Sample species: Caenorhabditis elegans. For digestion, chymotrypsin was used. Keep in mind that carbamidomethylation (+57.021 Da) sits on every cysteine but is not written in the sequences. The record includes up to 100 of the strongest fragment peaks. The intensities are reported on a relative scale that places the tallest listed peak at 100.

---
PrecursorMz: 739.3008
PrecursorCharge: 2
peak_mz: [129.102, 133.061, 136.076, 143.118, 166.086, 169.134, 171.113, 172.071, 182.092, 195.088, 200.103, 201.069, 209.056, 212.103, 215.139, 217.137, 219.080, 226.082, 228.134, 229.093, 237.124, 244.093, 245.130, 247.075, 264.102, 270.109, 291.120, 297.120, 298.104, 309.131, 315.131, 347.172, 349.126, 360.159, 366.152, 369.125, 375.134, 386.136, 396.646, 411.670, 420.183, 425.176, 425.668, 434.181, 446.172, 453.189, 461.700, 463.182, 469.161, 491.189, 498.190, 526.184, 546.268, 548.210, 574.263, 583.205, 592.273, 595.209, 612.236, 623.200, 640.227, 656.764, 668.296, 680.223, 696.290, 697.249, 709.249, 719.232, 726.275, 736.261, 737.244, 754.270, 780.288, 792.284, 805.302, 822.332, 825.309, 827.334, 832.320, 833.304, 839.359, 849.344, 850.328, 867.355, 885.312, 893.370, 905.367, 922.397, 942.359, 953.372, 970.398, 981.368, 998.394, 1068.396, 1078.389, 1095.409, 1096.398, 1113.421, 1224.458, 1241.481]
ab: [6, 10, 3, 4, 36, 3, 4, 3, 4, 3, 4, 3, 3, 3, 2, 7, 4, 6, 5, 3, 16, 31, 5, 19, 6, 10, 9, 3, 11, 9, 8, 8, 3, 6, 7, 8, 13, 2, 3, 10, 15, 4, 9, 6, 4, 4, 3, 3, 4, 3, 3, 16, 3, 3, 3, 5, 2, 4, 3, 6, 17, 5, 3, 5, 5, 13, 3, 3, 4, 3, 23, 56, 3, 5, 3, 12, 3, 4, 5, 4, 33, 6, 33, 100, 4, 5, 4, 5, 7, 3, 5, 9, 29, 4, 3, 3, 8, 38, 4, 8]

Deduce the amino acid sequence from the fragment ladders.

A neutral mass of 1476.587 Da follows from the precursor at m/z 739.3008 with charge 2+.

From the N-terminus, the b series, with one proton (1.007) as its origin:
b2 172.071: +171.064 = possibly G + N (order not shown)
b3 309.131: +137.060 = H
b4 366.152: +57.021 = G
b5 526.184: +160.032 = C(+57.02)
b6 640.227: +114.043 = N
b7 697.249: +57.022 = G
b8 754.270: +57.021 = G
b9 867.355: +113.085 = L/I
b10 998.394: +131.039 = M
b11 1113.421: +115.027 = D
b12 1241.481: +128.060 = Q
Gap between the last b ion and the whole peptide (MH+, less water): 218.10 = possibly A + F (order not shown)

Combined: {171.064}HGCNGGLMDQ{218.10}. These steps give only the mass of each gap. L stands for leucine or isoleucine, which have the same mass.

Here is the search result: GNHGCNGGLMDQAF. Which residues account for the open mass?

GN weighs 171.064, for the gap of 171.064.
AF weighs 218.106, for the gap of 218.10.
The peptide's calculated mass is 1476.587 Da.

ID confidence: 0.98
Fragment ions:
867.355  b9
754.270  b8
1113.421  b11
166.086  y1
839.359  a9
850.328  b9-NH3
244.093  int. DQ
998.394  b10
737.244  b8-NH3
247.075  int. MD
640.227  b6
237.124  y2
526.184  b5
375.134  int. MDQ
697.249  b7
425.668  b9-NH3++
981.368  b10-NH3
291.120  b3-H2O
309.131  b3
1096.398  b11-NH3
1241.481  b12
369.125  b8-NH3++
315.131  int. DQA
347.172  y3-H2O
366.152  b4
217.137  int. LM-CO
849.344  b9-H2O
434.181  b9++
360.159  int. LMD
623.200  b6-NH3
970.398  a10
228.134  int. GGL
680.223  b7-NH3
245.130  int. LM
656.764  b13++
425.176  b9-H2O++
1224.458  b12-NH3
143.118  int. GL-CO
200.103  int. QA
726.275  a8
446.172  int. MDQA
469.161  int. NHGC
171.113  int. GL
219.080  int. MD-CO
612.236  b12-H2O++
491.189  b10-NH3++
463.182  y4-NH3
195.088  int. HG
498.190  a5
1095.409  b11-H2O
736.261  b8-H2O
548.210  b11-H2O++
172.071  b2
229.093  int. NGG
349.126  b7++